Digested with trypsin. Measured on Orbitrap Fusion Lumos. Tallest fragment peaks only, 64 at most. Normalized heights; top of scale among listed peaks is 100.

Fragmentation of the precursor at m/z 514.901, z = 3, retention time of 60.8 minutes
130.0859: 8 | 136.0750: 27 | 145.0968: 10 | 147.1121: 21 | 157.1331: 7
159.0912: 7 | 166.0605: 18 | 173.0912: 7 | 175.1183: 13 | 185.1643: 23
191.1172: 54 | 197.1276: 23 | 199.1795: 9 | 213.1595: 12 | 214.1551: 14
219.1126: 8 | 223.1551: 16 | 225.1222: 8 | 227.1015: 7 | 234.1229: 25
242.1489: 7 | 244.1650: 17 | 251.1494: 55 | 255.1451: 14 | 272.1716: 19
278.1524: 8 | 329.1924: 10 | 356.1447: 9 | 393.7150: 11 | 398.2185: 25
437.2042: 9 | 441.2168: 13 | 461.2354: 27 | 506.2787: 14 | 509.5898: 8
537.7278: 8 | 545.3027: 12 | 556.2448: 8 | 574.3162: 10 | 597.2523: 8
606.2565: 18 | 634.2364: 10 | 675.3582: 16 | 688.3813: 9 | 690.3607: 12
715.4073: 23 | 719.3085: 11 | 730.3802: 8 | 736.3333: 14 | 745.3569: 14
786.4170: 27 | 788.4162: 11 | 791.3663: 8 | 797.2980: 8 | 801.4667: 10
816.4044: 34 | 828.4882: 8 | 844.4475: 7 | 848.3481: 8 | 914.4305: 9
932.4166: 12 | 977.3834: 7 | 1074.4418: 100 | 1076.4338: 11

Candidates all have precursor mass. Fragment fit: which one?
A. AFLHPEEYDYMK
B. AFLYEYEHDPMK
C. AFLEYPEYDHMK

The answer is AFLHPEEYDYMK, option A.

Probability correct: 99%
Labelled peaks:
* 1074.44 = y8
* 191.12 = a2
* 136.08 = imm. Y
* 398.22 = internal FLH
* 147.11 = y1
* 606.26 = y9++
* 736.33 = y11++
* 441.22 = y3
* 719.31 = y5
* 634.24 = internal PEEYD
* 356.14 = internal PEE
* 219.11 = b2
* 130.09 = y1-NH3
* 597.25 = y9-H2O++
* 556.24 = y4
* 848.35 = y6
* 537.73 = y8++
* 797.30 = internal PEEYDY
* 278.15 = y2
* 977.38 = y7